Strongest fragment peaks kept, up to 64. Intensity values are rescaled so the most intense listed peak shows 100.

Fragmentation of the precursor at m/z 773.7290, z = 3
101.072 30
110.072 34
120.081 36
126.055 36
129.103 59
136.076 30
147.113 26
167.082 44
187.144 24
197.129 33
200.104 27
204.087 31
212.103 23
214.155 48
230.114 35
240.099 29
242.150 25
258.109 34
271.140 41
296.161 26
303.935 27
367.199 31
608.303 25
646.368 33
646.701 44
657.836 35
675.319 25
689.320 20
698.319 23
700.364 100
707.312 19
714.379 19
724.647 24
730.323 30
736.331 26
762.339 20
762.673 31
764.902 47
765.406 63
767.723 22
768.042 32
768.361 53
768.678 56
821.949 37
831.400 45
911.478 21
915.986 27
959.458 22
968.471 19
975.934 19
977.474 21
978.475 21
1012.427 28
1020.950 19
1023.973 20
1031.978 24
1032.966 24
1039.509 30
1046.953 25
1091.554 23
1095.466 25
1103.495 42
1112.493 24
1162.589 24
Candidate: QLAAYITDKVDAAQMPQEAQK - high, 90%
Mods: none
Formula: C100H163N27O34S
Calculated mass: 2318.1576 Da
Precursor error: +3.2 ppm
Intensity explained: 32%
Bonds covered: 6 of 20
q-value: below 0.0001
Protein match: Dystrophin (Dmd, P11531)
Observed mass: 2318.165 Da
Ions assigned:
* 147.113 = y1
* 700.364 = y6
* 831.400 = y7
* 959.458 = y8
* 968.471 = y17^2
* 1039.509 = y19^2
* 242.150 = b2
* 129.103 = y1-H2O
* 296.161 = b3-NH3
* 367.199 = b4-NH3
* 978.475 = b18-H2O^2
* 101.072 = a1
* 214.155 = a2
* 767.723 = prec-H2O^3
* 768.042 = prec-NH3^3
* 258.109 = int. DAA
* 271.140 = int. AAQ
* 136.076 = imm Y

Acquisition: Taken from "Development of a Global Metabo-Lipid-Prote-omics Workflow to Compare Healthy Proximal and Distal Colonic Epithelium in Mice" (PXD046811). Sample from Mus musculus. The sample: genotype: wild type; health: healthy. Digestion protease: trypsin. The measurements used Q Exactive HF-X as the mass spectrometer and HCD for fragmentation.